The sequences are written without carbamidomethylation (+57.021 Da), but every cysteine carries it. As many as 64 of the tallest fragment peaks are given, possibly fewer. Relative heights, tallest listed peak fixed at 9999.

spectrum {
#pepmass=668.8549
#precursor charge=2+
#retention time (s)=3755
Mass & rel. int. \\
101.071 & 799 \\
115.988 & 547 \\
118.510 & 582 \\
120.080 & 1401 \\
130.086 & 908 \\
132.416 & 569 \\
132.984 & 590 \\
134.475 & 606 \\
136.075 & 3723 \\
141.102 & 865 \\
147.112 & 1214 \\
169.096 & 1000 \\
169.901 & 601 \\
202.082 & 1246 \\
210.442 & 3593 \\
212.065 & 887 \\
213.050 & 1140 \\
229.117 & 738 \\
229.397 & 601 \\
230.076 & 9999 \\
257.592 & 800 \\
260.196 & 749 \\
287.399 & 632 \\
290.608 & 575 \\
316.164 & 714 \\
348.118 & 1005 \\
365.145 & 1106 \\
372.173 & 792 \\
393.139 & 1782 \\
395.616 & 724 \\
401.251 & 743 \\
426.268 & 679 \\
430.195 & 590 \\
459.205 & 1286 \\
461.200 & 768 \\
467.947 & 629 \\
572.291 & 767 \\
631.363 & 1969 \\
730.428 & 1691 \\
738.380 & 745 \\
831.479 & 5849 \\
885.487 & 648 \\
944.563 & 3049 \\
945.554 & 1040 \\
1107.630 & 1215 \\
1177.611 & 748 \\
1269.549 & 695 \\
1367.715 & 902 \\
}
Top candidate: DNYLTVEEIIK
Confidence: 99%
Could also be: n/a
PTMs: none; Theoretical neutral mass: 1335.6922 Da; Explained intensity: 61%; Backbone bonds with an ion: 7 of 10; From protein: Reticulocalbin-3 (LOC116295890, A0A6P8HTJ0)
Peak assignments: y1 at 147.112, y2 at 260.196, y5 at 631.363, y6 at 730.428, y7 at 831.479, y8 at 944.563, y9 at 1107.630, b2 at 230.076, b3 at 393.139, y1-NH3 at 130.086, b2-H2O at 212.065, b2-NH3 at 213.050, a2 at 202.082, a3 at 365.145, internal-VE at 229.117, internal-EEI at 372.173, internal-TVEE at 459.205, immonium Y at 136.075

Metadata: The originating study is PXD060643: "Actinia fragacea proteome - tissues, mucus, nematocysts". Taxon: Actinia fragacea. Sample conditions: extract: SDT buffer protein extract, trypsin digest. Protein digestion was performed with trypsin. Measured on Q Exactive HF.